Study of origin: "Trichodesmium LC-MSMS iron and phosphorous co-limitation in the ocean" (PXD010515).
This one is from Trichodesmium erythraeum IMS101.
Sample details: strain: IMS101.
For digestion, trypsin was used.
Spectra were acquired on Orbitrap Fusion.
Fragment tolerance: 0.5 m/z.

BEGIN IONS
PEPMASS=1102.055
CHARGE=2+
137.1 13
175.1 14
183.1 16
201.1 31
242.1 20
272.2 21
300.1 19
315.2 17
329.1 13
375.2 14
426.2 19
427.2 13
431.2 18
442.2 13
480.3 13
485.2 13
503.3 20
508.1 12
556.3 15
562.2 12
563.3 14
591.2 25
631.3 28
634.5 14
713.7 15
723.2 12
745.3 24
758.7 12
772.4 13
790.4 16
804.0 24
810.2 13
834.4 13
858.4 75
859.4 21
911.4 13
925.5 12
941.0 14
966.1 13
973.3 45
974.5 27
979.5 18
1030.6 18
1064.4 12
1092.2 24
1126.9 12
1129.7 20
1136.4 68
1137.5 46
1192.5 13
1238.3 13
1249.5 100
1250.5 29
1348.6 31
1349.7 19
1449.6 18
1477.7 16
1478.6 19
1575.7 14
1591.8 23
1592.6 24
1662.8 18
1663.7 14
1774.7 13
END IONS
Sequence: EAVLQANEVIYDLNQQEAR
Confidence: 0.99
PTMs: none
Elemental formula: C94H151N27O34
Calculated monoisotopic mass: 2202.0917 Da
Backbone bonds with an ion: 15 of 18
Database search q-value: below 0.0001
From protein: Protein serine/threonine phosphatase (Tery_0619, Q118L2)
Residues: 552-570
Observed mass: 2202.095 Da
Order not shown by the fragments: E1-A2, L4-Q5, E17-A18
Fragment ions: 175.1 -> y1, 183.1 -> b2-18, 201.1 -> b2, 272.2 -> a3, 300.1 -> b3, 375.2 -> y3, 485.2 -> y4-18, 503.3 -> y4, 631.3 -> y5, 745.3 -> y6, 858.4 -> y7, 859.4 -> y7 iso1, 973.3 -> y8, 974.5 -> y8 iso1, 1136.4 -> y9, 1137.5 -> y9 iso1, 1249.5 -> y10, 1250.5 -> y10 iso1, 1348.6 -> y11, 1349.7 -> y11 iso1, 1477.7 -> y12, 1591.8 -> y13, 1592.6 -> y13 iso1, 1662.8 -> y14, 1663.7 -> y14 iso1